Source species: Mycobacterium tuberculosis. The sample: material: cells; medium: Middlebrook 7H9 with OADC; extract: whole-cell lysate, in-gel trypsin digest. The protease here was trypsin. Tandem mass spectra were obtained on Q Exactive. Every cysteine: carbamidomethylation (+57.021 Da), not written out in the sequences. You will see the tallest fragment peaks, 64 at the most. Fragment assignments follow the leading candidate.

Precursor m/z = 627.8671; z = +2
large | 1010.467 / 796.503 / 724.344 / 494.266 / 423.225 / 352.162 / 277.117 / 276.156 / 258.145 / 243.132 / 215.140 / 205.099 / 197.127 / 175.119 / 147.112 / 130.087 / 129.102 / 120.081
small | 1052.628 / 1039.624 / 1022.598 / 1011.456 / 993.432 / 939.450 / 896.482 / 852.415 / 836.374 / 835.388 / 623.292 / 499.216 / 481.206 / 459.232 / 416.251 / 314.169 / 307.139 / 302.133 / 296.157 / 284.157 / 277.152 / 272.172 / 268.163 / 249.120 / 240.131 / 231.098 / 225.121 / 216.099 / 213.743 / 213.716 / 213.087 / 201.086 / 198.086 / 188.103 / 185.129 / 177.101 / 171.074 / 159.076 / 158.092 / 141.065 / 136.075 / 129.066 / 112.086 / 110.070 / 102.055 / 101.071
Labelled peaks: 175.12 is y_1, 796.50 is y_8, 1039.62 is y_10, 216.10 is b_2, 459.23 is b_4, 896.48 is b_9, 158.09 is y_1-NH3, 1022.60 is y_10-NH3, 198.09 is b_2-H2O, 188.10 is a_2, 112.09 is imm(R-NH3)
Proposed sequence: NTSRPGLIGIAR, probability 90%
Mods: none
Backbone bonds with an ion: 4 of 11
Residues whose order the peaks leave open: N1-T2, S3-R4, P5-G9, I10-A11